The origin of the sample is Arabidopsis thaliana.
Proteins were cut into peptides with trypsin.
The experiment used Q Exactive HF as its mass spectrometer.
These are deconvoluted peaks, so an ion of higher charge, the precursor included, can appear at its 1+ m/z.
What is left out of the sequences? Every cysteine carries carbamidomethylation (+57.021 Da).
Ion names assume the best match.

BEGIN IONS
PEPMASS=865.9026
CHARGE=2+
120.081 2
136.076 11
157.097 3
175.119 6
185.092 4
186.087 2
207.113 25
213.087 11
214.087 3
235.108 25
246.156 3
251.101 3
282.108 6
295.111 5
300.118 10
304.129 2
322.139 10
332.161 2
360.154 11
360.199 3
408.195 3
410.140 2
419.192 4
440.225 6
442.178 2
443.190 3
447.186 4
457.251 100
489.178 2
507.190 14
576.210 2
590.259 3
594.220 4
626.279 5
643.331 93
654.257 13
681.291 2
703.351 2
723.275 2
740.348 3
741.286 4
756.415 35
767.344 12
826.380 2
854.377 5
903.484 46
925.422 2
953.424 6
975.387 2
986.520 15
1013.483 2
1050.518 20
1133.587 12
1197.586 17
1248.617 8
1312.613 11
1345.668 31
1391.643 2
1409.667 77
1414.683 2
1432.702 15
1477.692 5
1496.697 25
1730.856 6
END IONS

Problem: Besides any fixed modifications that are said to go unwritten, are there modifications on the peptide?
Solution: Yes. Present: oxidation on M7.

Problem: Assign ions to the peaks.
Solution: 457.251 y4, 643.331 y5, 1409.667 y11, 903.484 y7, 756.415 y6, 1345.668 y11-CH4SO, 1496.697 y12, 207.113 a2, 235.108 b2, 1050.518 y8, 1197.586 y9, 1432.702 y12-CH4SO, 986.520 y8-CH4SO, 507.190 int PDFM[Oxidation], 654.257 int PDFM[Oxidation]F, 767.344 int PDFM[Oxidation]FI, 1133.587 y9-CH4SO, 213.087 int PD, 136.076 Y immonium, 1312.613 y10, 360.154 int PDF, 322.139 b3, 300.118 int SPD, 1248.617 y10-CH4SO, 440.225 y4-NH3, 282.108 int SPD-H2O, 175.119 y1, 295.111 int FM[Oxidation], 185.092 int SP, 419.192 b4, 447.186 int SPDF, 360.199 y3, 246.156 y2, 408.195 int M[Oxidation]FI, 251.101 int YS, 157.097 int SP-CO, 1391.643 y11-H2O, 442.178 int FM[Oxidation]F, 120.081 F immonium, 186.087 int NA, 304.129 b3-H2O, 681.291 b6, 410.140 int DFM[Oxidation], 975.387 b8

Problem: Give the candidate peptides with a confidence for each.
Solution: AYSPDFM[Oxidation]FIWPNAR
Confidence: 99%